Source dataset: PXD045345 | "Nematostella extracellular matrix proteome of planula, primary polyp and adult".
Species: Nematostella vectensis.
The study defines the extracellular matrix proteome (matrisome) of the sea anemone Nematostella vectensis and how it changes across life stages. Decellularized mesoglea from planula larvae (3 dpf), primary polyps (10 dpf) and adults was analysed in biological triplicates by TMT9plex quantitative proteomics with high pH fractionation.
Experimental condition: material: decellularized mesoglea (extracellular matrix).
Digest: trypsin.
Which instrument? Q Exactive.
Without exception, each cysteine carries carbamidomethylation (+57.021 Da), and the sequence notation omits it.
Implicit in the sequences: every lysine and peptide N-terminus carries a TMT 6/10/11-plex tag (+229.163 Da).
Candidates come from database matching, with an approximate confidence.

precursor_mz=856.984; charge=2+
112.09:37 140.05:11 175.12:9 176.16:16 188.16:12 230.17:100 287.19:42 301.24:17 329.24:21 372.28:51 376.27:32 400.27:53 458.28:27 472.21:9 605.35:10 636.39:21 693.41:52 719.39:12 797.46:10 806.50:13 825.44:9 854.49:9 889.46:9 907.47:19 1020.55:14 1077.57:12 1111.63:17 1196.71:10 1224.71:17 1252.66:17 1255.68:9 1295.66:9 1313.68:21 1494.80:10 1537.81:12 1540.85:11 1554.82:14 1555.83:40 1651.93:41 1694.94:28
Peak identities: 376.27 -> y1, 636.39 -> y3, 693.41 -> y4, 806.50 -> y5, 1255.68 -> y9, 329.24 -> b1, 458.28 -> b2, 605.35 -> b3, 719.39 -> b4, 907.47 -> b6, 1020.55 -> b7, 1077.57 -> b8, 889.46 -> b6-H2O, 301.24 -> a1, 230.17 -> whole tag
Best candidate: VEFNSTIGPYK
Estimated probability: 0.99
Lower-ranked matches: nothing close
Mods: only the fixed ones; Molecular formula: C74[13C]8H127N15[15N]2O22; Theoretical neutral mass: 1711.9551 Da; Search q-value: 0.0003; Protein: Glutamate dehydrogenase (NEMVEDRAFT_v1g227888, A7RFX2); Position in protein: 88-98; Protein's organism: Nematostella vectensis; Precursor neutral mass: 1711.953 Da; Stretches of unproven order: S5-T6, P9-Y10